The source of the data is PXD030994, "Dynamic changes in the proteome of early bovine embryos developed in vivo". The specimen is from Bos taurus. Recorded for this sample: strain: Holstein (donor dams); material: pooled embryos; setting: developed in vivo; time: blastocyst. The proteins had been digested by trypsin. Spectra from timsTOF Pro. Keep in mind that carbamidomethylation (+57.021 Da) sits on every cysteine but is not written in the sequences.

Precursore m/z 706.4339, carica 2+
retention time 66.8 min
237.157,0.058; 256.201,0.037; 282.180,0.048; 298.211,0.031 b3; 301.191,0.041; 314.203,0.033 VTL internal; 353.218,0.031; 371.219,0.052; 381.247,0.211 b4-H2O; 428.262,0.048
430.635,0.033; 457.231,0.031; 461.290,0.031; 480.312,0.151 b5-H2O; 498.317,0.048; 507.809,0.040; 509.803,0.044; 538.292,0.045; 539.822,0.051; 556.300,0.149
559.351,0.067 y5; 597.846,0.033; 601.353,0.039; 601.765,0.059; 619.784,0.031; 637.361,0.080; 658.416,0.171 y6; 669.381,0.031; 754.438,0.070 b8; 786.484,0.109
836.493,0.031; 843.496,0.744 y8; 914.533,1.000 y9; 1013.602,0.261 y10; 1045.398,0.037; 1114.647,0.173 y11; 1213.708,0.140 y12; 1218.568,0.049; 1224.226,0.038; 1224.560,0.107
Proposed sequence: VVVTVAGQVVTLAR
Probability: 0.99
Monoisotopic mass: 1410.8558 Da | Precursor mass error: -1.8 ppm | Organism: Bos taurus | Order not fixed by the main ion series: G7-Q8, V10-R14